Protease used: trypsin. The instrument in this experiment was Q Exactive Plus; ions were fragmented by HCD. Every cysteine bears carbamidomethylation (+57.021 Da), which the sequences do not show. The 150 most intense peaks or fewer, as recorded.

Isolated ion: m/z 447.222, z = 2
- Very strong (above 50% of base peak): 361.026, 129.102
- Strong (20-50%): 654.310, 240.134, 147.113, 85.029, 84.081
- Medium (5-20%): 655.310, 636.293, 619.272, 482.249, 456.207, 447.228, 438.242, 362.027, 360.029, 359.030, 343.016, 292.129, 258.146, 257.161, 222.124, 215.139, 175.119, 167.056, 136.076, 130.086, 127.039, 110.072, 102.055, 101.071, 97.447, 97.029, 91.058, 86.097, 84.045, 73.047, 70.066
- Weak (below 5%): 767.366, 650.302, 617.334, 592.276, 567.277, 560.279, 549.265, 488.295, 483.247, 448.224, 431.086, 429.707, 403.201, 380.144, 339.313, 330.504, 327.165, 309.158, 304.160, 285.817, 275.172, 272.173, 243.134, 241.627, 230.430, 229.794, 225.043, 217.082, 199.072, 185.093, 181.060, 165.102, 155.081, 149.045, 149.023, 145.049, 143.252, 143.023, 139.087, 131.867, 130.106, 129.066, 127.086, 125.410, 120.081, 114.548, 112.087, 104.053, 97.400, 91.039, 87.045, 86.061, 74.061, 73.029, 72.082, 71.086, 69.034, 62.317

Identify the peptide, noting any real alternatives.
  (pyro)-QKSEYQK [confident, 99%]

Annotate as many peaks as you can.
129.102: y1-H2O+, 84.081: immonium K-NH3, 240.134: b2+, 147.113: y1+, 654.310: y5+, 84.045: a1+, 130.086: y1-NH3+, 222.124: b2-H2O+, 136.076: immonium Y, 258.146: y2-NH3+, 102.055: immonium E, 101.071: immonium Q, 456.207: b4+, 619.272: b5+, 257.161: y2-H2O+, 655.310: y5+ iso1, 636.293: y5-H2O+, 309.158: b3-H2O+, 327.165: b3+, 275.172: y2+, 567.277: y4+, 130.106: y1-H2O+ iso1, 380.144: SEY internal, 549.265: y4-H2O+

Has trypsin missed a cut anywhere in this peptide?
1 altogether: after K2.

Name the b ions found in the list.
b2, b3, b4 and b5.